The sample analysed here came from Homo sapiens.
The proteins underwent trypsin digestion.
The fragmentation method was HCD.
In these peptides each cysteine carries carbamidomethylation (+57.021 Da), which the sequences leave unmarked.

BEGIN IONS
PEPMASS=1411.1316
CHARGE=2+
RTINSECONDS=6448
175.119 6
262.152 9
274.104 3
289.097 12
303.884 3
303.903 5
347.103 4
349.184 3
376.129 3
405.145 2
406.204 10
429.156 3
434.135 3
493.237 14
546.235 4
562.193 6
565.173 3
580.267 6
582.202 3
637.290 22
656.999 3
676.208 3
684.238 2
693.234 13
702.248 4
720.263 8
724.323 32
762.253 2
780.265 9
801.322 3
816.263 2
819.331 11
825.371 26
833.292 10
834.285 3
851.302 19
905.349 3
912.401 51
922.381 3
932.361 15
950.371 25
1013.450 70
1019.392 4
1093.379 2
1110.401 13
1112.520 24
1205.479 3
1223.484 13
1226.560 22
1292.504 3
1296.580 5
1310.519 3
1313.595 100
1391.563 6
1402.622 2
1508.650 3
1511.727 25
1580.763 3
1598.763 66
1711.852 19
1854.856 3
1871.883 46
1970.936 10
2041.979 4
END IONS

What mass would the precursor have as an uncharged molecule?
First m/z − 1.00728, then × 2: 2820.249 Da.

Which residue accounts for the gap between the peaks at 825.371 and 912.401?
Gap 87.030: serine (S), residue mass 87.032.

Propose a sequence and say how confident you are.
- MSGECQSAVCISVVSNVTSTSGSSGSSR 0.99

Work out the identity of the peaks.
175.119,y1
262.152,y2
274.104,internal SGE
289.097,internal CQ
347.103,internal GEC
349.184,y3
376.129,internal CQS
405.145,b4
406.204,y4
434.135,internal SGEC
493.237,y5
565.173,b5
580.267,y6
637.290,y7
676.208,b6-NH3
693.234,b6
724.323,y8
762.253,b7-H2O
780.265,b7
825.371,y9
833.292,b8-H2O
851.302,b8
912.401,y10
922.381,a9
932.361,b9-H2O
950.371,b9
1013.450,y11
1093.379,b10-NH3
1110.401,b10
1112.520,y12
1205.479,b11-H2O
1223.484,b11
1226.560,y13
1292.504,b12-H2O
1310.519,b12
1313.595,y14
1402.622,precursor-NH3++
1508.650,b14
1511.727,y16
1580.763,y17-H2O
1598.763,y17
1711.852,y18
1854.856,y19-NH3
1871.883,y19
1970.936,y20
2041.979,y21